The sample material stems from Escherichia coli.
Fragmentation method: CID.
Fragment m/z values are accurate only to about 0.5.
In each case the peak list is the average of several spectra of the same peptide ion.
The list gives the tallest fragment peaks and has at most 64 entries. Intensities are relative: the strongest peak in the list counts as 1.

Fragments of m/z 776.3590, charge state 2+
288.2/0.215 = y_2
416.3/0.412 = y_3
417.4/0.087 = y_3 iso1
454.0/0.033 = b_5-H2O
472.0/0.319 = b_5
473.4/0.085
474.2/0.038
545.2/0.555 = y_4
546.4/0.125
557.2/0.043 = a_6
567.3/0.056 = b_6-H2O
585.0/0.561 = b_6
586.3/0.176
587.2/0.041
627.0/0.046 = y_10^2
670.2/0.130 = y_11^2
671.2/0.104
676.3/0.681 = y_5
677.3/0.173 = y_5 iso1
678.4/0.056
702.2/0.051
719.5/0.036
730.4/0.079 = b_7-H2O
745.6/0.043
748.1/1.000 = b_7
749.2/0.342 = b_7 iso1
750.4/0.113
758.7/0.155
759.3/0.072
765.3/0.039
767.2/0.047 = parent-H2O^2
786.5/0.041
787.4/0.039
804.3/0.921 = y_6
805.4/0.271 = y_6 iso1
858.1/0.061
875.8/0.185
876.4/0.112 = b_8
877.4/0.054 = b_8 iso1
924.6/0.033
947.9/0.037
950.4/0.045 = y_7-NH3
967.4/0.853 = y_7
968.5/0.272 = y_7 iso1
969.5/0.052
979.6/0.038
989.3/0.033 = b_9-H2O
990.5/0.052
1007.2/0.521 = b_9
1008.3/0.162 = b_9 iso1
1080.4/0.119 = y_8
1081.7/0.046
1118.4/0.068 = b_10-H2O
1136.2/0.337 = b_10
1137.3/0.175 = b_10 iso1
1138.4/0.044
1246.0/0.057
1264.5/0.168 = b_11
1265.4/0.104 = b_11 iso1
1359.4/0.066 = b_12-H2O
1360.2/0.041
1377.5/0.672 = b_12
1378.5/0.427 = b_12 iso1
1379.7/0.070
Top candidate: Q(-17.03)TSGDLYQMEQIR
Conf.: 0.99
Runners-up: nothing close
Mods: cyclisation to pyroglutamate on Q1
Elemental formula: C65H102N18O24S
Source protein: N-acetylneuraminate lyase (nanA, P0A6L4)
Location: 166-178